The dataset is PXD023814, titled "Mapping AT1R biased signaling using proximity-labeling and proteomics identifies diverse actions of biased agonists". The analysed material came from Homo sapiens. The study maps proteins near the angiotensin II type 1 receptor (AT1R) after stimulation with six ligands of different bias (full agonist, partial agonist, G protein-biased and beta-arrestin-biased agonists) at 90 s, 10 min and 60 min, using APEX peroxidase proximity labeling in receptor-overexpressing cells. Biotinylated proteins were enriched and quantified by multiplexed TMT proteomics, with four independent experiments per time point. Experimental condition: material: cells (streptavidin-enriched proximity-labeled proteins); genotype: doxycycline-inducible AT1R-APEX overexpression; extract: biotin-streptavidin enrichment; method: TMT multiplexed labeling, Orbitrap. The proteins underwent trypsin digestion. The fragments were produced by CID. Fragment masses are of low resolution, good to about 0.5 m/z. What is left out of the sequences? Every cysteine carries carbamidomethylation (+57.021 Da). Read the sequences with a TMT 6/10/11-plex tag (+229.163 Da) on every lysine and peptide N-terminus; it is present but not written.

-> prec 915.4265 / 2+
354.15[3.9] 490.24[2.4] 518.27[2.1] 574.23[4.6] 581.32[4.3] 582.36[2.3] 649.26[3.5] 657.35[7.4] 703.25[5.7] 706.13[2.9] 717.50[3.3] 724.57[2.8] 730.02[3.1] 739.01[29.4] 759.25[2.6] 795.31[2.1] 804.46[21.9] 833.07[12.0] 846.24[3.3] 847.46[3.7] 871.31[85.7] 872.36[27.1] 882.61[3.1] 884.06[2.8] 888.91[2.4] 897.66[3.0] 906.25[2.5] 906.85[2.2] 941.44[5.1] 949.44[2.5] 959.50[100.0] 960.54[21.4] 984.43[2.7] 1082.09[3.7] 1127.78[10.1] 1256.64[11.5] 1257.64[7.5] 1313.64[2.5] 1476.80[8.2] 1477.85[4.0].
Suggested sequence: ELGDDSLPAEGYMGF
Certainty: near certain
Modified residues: only the fixed ones
Calculated mass: 1828.8392 Da
Intensity explained: 70%
Bond coverage: 7 of 14
Protein match: Ankyrin-3 (ANK3, Q12955)
Residues: 891-905
Cleavage: one end was not made by the enzyme
Identified fragments:
mz,ion
354.15,y3
574.23,y5
703.25,y6
871.31,y8
984.43,y9
759.25,b5
959.50,b7
1127.78,b9
1256.64,b10
1313.64,b11
1476.80,b12
941.44,b7-H2O
872.36,y8 M+1
960.54,b7 M+1
1257.64,b10 M+1
1477.85,b12 M+1